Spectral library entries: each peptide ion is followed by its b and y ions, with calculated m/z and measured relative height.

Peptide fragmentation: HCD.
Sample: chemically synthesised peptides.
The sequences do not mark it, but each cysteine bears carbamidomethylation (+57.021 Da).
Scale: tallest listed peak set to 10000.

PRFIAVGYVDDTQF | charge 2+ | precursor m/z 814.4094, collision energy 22
731.8699 : 10000 b13^2, 684.4191 : 3999 b6, 1003.5724 : 2700 b9
294.1448 : 2400 y2, 1233.6262 : 2200 b11, 904.5040 : 2100 b8
1334.6740 : 2100 b12, 585.3508 : 1801 b5, 667.8406 : 1801 b12^2
944.3996 : 1700 y8, 395.1925 : 1500 y3, 514.3137 : 1500 b4
1118.5994 : 1400 b10, 617.3168 : 1200 b11^2, 724.3148 : 1000 y6
625.2464 : 900 y5, 1043.4680 : 900 y9, 1114.5051 : 800 y10
741.4406 : 700 b7, 166.0863 : 500 y1, 510.2195 : 500 y4
254.1611 : 400 b2, 559.8033 : 400 b10^2, 887.3781 : 300 y7

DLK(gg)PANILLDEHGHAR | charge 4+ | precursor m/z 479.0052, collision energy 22
524.2701 : 10000 y9^2, 467.7281 : 9302 y8^2, 562.3008 : 3000 y14^3
481.5881 : 2500 y13^3, 471.2562 : 1801 b3, 580.8122 : 1801 y10^2
753.3890 : 1801 b6, 411.1861 : 1500 y7^2, 229.1183 : 800 b2
556.6215 : 800 b14^3, 637.8336 : 800 y11^2, 866.4730 : 800 b7
349.8492 : 700 y9^3, 353.6726 : 700 y6^2, 433.7402 : 600 b7^2
639.3461 : 500 b5, 377.1981 : 400 b6^2, 440.2365 : 400 y4
387.5439 : 300 y10^3, 289.1513 : 200 y5^2, 312.1545 : 200 y8^3
490.2822 : 200 b8^2, 577.2953 : 200 y5, 673.3522 : 200 y12^2
721.8786 : 200 y13^2, 821.3649 : 200 y7, 175.1190 : 100 y1
236.1317 : 100 b3^2, 320.1767 : 100 b5^2, 383.2150 : 100 y3
425.5582 : 100 y11^3

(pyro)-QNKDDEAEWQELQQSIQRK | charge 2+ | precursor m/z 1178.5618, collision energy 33
584.2311 : 10000 b5, 1443.7703 : 9302 y11, 887.5057 : 8599 y7
1257.6909 : 8398 y10, 1129.6324 : 8301 y9, 469.2041 : 8101 b4
759.4471 : 7202 y6, 1000.5898 : 7202 y8, 631.3886 : 6499 y5
1572.8129 : 4500 y12, 431.2725 : 4099 y3, 913.3534 : 3899 b8
1643.8500 : 3301 y13, 713.2737 : 3201 b6, 303.2139 : 2700 y2
544.3566 : 2700 y4, 784.3108 : 2700 b7, 354.1772 : 1400 b3
1099.4327 : 1400 b9, 944.4634 : 1300 y15^2, 1227.4912 : 1200 b10
1772.8926 : 1200 y14, 1356.5338 : 1000 b11, 1469.6179 : 900 b12
1066.0244 : 700 y17^2, 886.9500 : 600 y14^2, 1001.9769 : 600 y16^2
1887.9196 : 600 y15, 226.0822 : 400 b2, 147.1128 : 300 y1
722.3888 : 300 y11^2, 1597.6765 : 300 b13

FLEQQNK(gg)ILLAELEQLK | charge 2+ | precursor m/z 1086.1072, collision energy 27
1056.6299 : 10000 y9, 830.4618 : 8901 y7, 943.5459 : 7202 y8
1169.7140 : 6201 y10, 759.4247 : 4900 y6, 1115.5844 : 3799 b8
956.5124 : 3701 b15^2, 1525.8948 : 3501 y12, 630.3821 : 3000 y5
1002.5003 : 3000 b7, 956.0309 : 2800 y15^2, 1228.6685 : 2800 b9
1412.7897 : 2700 b11, 891.5096 : 2400 y14^2, 646.3195 : 2300 b5
1341.7526 : 2200 b10, 1411.8519 : 2200 y11, 517.2980 : 2000 y4
261.1598 : 1801 b2, 388.2554 : 1801 y3, 390.2024 : 1600 b3
1654.9163 : 1500 b13, 760.3624 : 1300 b6, 1653.9534 : 1300 y13
1013.0544 : 1200 b16^2, 260.1969 : 1100 y2, 518.2609 : 1100 b4
827.9618 : 900 b13^2, 771.4197 : 800 b12^2, 1541.8323 : 700 b12
1012.5729 : 600 y16^2, 827.4803 : 500 y13^2, 1783.9589 : 400 b14
147.1128 : 300 y1

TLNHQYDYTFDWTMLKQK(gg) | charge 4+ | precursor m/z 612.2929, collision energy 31
630.3933 : 10000 y4, 761.4338 : 9600 y5, 517.3093 : 8599 y3
872.3897 : 7998 b7, 862.4815 : 7402 y6, 1035.4530 : 4199 b8
436.6985 : 3601 b7^2, 215.1390 : 3401 b2, 261.1557 : 3101 y1
389.2143 : 3000 y2, 594.2994 : 2700 b5, 568.7540 : 1899 b9^2
699.8017 : 1899 b11^2, 757.3628 : 1899 b6, 1136.5007 : 1600 b9
1048.5608 : 1500 y7, 1398.5961 : 1400 b11, 518.2302 : 1300 b8^2
524.7841 : 1300 y7^2, 1163.5878 : 1300 y8, 381.2206 : 1000 y5^2
466.2408 : 1000 b4, 655.8317 : 1000 y9^2, 431.7444 : 600 y6^2
582.2975 : 600 y8^2, 706.3556 : 600 y10^2, 706.6631 : 600 y15^3
787.8872 : 500 y11^2, 792.8413 : 500 b12^2, 843.3652 : 400 b13^2
315.7003 : 300 y4^2, 329.1819 : 300 b3, 379.1850 : 300 b6^2
729.3386 : 300 b17^3, 297.6534 : 200 b5^2

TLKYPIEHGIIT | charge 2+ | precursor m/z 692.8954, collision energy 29
520.2822 : 10000 b9^2, 506.2973 : 7900 b4, 576.8242 : 7202 b10^2
879.4935 : 7202 y8, 1042.5568 : 4900 y9, 633.3663 : 3799 b11^2
215.1390 : 2900 b2, 585.8295 : 2800 y10^2, 343.2340 : 2200 b3
1170.6517 : 2200 y10, 540.3140 : 2100 y5, 233.1496 : 2000 y2
491.7715 : 1200 b8^2, 1152.6411 : 1200 b10, 669.3566 : 700 y6
782.4407 : 700 y7, 982.5356 : 600 b8, 642.3715 : 500 y11^2
845.4767 : 500 b7, 120.0655 : 400 y1, 1039.5571 : 400 b9
716.4341 : 300 b6, 603.3501 : 200 b5, 403.2551 : 100 y4
1265.7252 : 100 b11

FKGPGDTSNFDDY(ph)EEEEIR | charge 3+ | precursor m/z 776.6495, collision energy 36
675.3308 : 10000 y5, 804.3734 : 9702 y6, 175.1190 : 9102 y1
288.2030 : 8701 y2, 546.2882 : 7700 y4, 1047.4031 : 6099 y7
1162.4299 : 6001 y8, 1277.4569 : 5200 y9, 417.2456 : 4900 y3
904.4159 : 4399 b9, 602.2933 : 1500 b6, 276.1707 : 1400 b2
1424.5254 : 1000 y10

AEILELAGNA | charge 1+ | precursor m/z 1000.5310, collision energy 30
314.1711 : 10000 b3, 556.2977 : 7598 b5, 427.2551 : 5000 b4
201.0870 : 3501 b2, 669.3818 : 2600 b6, 261.1194 : 1000 y3
445.2405 : 1000 y5, 740.4189 : 1000 b7, 332.1565 : 700 y4
574.2831 : 600 y6, 797.4404 : 500 b8, 204.0979 : 300 y2

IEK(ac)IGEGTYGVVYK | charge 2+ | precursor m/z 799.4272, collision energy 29
413.2395 : 10000 b3, 1072.5310 : 8101 y10, 1185.6150 : 3101 y11
886.4669 : 2400 y8, 409.2445 : 1801 y3, 310.1761 : 1600 y2
147.1128 : 1300 y1, 243.1339 : 1300 b2, 565.3344 : 1000 y5
1015.5095 : 900 y9, 1355.7206 : 800 y12, 526.3235 : 600 b4
728.3978 : 600 y6, 829.4454 : 500 y7, 508.3130 : 200 y4

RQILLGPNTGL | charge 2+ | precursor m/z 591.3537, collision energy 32
624.4191 : 10000 b5, 681.4406 : 7900 b6, 511.3351 : 3899 b4
892.5363 : 3899 b8, 497.2956 : 2000 b9^2, 558.2882 : 1801 y6
189.1234 : 1500 y2, 398.2510 : 1400 b3, 501.2667 : 1100 y5
290.1711 : 1000 y3, 1050.6055 : 1000 b10, 993.5840 : 900 b9
132.1019 : 800 y1, 285.1670 : 400 b2, 671.3723 : 400 y7
341.2239 : 300 b6^2, 525.8063 : 200 b10^2, 778.4934 : 200 b7
784.4564 : 200 y8, 312.7132 : 100 b5^2, 446.7718 : 100 b8^2